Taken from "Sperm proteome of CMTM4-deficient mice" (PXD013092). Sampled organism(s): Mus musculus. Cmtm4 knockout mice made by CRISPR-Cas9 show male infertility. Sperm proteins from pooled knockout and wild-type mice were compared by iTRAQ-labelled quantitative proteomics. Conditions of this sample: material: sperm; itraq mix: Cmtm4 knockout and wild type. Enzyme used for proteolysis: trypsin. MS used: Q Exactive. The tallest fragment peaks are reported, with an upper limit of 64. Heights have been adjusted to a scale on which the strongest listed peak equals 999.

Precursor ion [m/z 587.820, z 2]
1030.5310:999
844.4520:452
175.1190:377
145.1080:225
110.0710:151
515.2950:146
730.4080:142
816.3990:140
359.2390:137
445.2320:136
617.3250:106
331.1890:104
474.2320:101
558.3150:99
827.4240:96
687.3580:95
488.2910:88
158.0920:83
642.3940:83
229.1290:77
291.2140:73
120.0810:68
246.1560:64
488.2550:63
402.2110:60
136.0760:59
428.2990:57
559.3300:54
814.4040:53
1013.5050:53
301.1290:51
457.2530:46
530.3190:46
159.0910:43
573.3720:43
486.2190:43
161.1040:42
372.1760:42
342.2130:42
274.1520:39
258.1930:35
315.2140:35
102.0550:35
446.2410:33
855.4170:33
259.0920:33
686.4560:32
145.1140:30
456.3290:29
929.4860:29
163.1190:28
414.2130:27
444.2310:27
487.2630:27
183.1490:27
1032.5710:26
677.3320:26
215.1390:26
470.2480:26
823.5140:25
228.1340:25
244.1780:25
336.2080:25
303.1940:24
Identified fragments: Imm-E at 102.0550; tag ion at 145.1080; y1-NH3 at 158.0920; Imm-W at 159.0910; y1 at 175.1190; internal NI at 228.1340; y2-NH3 at 229.1290; y2 at 246.1560; internal EE at 259.0920; a1 at 303.1940; b1 at 331.1890; y3-NH3 at 342.2130; y3 at 359.2390; internal IEE at 372.1760; y7-NH3^2+ at 414.2130; b2 at 445.2320; internal NIEE at 486.2190; a3 at 530.3190; b3 at 558.3150; y5 at 617.3250; b4 at 687.3580; y6 at 730.4080; b5 at 816.3990; y7-NH3 at 827.4240; y7 at 844.4520; b6 at 929.4860
Proposed sequence: (+144.10)-WNIEELAR (prob. 99%)
Formula: C50[13C]3H83N14[15N]O15 | Matched intensity: 49% | Bond coverage: 7 of 7 | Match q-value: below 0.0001 | Protein match: Neuroblastoma amplified sequence (Nbas, E9Q411)